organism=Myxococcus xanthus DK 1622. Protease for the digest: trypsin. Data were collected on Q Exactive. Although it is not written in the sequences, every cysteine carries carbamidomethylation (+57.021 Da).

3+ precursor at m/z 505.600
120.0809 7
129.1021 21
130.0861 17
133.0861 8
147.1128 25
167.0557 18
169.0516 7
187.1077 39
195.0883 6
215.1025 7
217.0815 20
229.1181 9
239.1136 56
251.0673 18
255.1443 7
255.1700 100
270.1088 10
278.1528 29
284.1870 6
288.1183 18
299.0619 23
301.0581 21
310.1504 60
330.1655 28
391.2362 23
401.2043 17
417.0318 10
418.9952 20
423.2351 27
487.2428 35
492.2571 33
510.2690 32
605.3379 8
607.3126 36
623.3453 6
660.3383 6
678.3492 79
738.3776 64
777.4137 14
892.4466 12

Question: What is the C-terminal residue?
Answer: Lysine, written K.

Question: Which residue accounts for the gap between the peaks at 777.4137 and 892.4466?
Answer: The gap is 115.0329, which matches aspartate (D), residue mass 115.0269.

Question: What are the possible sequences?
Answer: THALSIDVASELMK
Confidence in the match: near certain, 99%

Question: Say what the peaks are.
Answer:
y1-H2O	129.1021
y1-NH3	130.0861
y1	147.1128
internal DV-CO	187.1077
internal DV	215.1025
internal SE	217.0815
internal ID	229.1181
b2	239.1136
internal ASE-H2O	270.1088
y2	278.1528
internal ASE	288.1183
b3	310.1504
internal SEL	330.1655
y3	391.2362
internal ASEL	401.2043
b4	423.2351
b5-H2O	492.2571
b5	510.2690
b6-H2O	605.3379
y5	607.3126
b6	623.3453
y6-H2O	660.3383
y6	678.3492
b7	738.3776
y7	777.4137
y8	892.4466